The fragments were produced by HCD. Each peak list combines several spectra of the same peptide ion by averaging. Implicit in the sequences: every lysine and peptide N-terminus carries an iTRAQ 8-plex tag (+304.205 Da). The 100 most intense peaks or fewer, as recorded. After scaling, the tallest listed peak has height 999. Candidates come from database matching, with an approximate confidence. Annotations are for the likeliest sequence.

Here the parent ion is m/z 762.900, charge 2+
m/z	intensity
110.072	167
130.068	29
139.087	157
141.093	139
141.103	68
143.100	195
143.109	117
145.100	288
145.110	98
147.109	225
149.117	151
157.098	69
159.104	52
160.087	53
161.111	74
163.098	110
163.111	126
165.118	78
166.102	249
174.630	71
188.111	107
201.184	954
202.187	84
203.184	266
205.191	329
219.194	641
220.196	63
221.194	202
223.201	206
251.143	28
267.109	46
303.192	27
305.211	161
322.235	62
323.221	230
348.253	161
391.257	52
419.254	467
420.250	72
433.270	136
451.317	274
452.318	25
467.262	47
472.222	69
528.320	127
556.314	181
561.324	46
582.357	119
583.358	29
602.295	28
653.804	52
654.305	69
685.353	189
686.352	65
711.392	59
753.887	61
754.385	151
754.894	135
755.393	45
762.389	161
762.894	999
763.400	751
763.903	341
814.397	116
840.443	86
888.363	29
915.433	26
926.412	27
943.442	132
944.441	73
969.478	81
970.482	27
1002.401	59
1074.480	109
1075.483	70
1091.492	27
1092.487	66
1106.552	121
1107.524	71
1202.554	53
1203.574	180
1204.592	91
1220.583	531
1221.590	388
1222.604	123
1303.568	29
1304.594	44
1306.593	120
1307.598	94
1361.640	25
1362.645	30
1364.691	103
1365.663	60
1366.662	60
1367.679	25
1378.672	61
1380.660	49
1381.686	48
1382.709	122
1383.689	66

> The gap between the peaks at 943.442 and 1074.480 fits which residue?
The residue matching the gap of 131.038 is methionine (M), residue mass 131.040.

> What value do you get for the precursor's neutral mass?
1523.785 Da, the result of (m/z minus 1.00728) times 2.

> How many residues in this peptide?
The peptide is 7 residues long.

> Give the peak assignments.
[(451.317, "y_1+ +K"), (582.357, "y_2+ +M"), (711.392, "y_3+ +E"), (840.443, "y_4+ +E"), (969.478, "y_5+ +E"), (1106.552, "y_6+ +H"), (419.254, "b_1+ +N"), (556.314, "b_2+ +H"), (685.353, "b_3+ +E"), (814.397, "b_4+ +E"), (943.442, "b_5+ +E"), (472.222, "b_5++"), (1074.480, "b_6+ +M"), (926.412, "b_5-NH3+"), (391.257, "a_1+"), (528.320, "a_2+"), (915.433, "a_5+"), (753.887, "precursor-H2O++"), (754.385, "precursor-NH3++"), (762.894, "precursor++"), (110.072, "immonium H"), (305.211, "whole tag"), (420.250, "b_1+ iso1"), (452.318, "y_1+ iso1"), (583.358, "y_2+ iso1"), (686.352, "b_3+ iso1"), (754.894, "precursor-NH3++ iso1"), (755.393, "precursor-NH3++ iso2"), (763.400, "precursor++ iso1"), (763.903, "precursor++ iso2"), (944.441, "b_5+ iso1"), (970.482, "y_5+ iso1"), (1075.483, "b_6+ iso1")]

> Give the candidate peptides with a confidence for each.
NHEEEMK
Conf.: 99%